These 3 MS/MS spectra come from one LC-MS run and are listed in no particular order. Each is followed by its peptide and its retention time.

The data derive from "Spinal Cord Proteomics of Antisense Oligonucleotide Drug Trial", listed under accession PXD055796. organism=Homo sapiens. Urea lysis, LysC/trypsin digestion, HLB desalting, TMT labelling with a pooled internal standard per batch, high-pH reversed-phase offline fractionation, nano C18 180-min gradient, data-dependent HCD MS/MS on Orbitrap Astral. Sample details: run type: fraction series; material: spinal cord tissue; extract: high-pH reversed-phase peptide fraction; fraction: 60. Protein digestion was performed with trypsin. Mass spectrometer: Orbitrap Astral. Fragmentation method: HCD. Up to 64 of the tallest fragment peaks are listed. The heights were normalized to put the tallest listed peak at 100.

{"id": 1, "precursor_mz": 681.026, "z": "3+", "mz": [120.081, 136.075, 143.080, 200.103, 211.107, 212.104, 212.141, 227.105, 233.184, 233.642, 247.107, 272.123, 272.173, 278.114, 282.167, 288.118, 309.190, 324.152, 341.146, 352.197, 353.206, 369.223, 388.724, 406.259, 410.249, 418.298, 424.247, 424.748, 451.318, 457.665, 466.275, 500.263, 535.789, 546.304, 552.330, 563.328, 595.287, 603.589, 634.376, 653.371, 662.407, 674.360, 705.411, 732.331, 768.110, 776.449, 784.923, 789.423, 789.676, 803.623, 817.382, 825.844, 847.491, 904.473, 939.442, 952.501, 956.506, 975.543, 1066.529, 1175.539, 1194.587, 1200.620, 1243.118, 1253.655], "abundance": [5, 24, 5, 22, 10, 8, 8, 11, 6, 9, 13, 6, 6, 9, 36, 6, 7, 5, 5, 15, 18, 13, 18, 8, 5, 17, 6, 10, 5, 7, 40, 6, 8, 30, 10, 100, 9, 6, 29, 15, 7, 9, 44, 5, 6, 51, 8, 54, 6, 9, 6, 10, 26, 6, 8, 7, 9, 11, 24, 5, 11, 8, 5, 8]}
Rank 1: [+304.2071]-ISEAAAQYNPEPPPPR (prob. 99%)
Matched peaks: y2 at 272.173 | y3 at 369.223 | y4 at 466.275 | y4^2 at 233.642 | y5 at 563.328 | y5^2 at 282.167 | y7 at 789.423 | y9 at 1066.529 | y10 at 1194.587 | b1 at 418.298 | b3 at 634.376 | b4 at 705.411 | b5 at 776.449 | b6 at 847.491 | b7 at 975.543 | y3-NH3 at 352.197 | y5-NH3 at 546.304 | y6-H2O at 674.360 | AA internal at 143.080 | AQ internal at 200.103 | NP internal at 212.104 | EAA internal at 272.123 | YN internal at 278.114 | SEA internal at 288.118 | PEP internal at 324.152 | NPE internal at 341.146 | immonium Y at 136.075
Eluted at 4.9 min

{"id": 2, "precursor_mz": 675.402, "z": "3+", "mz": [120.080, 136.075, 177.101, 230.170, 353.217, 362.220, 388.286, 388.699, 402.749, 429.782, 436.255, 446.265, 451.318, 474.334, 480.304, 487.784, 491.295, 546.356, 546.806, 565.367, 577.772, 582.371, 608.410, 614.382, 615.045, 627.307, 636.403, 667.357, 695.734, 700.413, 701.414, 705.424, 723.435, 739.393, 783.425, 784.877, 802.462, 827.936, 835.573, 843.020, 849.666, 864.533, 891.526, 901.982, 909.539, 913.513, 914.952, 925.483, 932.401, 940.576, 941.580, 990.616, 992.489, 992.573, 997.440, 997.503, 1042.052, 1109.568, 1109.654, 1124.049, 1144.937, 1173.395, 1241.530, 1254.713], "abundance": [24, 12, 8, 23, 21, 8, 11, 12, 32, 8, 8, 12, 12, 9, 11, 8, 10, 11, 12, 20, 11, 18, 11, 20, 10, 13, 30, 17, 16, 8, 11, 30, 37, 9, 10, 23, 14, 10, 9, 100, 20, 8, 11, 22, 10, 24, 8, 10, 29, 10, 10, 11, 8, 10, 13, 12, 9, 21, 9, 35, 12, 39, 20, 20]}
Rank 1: [+304.2071]-FLASVSTVLTSK[+304.2071]Y (prob. 99%)
Matched peaks: y2 at 614.382 | y3 at 701.414 | y4 at 802.462 | b2 at 565.367 | b3 at 636.403 | b4 at 723.435 | b6 at 909.539 | b8 at 1109.654 | b4-H2O at 705.424 | b6-H2O at 891.526 | b7-H2O at 992.573 | a3 at 608.410 | immonium F at 120.080 | immonium Y at 136.075
Eluted at 14.5 min

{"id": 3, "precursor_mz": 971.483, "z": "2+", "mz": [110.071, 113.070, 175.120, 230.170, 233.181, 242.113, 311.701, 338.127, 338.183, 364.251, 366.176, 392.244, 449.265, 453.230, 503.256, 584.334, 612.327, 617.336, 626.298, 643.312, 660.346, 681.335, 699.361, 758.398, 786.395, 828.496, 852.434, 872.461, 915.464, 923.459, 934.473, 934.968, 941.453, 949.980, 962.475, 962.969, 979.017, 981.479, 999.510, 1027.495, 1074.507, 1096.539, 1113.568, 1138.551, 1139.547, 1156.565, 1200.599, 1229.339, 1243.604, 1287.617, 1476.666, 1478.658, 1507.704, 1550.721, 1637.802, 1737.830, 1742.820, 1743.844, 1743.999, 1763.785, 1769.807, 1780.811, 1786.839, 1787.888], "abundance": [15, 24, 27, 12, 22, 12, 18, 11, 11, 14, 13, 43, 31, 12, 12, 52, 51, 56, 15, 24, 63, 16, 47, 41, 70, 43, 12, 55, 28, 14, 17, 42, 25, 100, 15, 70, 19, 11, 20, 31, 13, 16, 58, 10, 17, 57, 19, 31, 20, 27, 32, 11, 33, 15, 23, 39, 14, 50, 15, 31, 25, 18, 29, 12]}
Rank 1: [+304.2071]-SGYSSPGSPGTPGSR[+0.9840]SR (prob. 90%)
Matched peaks: y1 at 175.120 | y6 at 660.346 | y9 at 915.464 | y12 at 1156.565 | y13 at 1243.604 | y16 at 1550.721 | b1 at 392.244 | b2 at 449.265 | b3 at 612.327 | b4 at 699.361 | b5 at 786.395 | b8 at 1027.495 | y6-NH3 at 643.312 | y12-H2O at 1138.551 | y12-NH3 at 1139.547 | y15-NH3 at 1476.666 | a1 at 364.251 | a3 at 584.334 | a5 at 758.398 | a8 at 999.510 | precursor-H2O^2 at 962.475 | precursor-NH3^2 at 962.969 | SPG internal at 242.113
Eluted at 1.7 min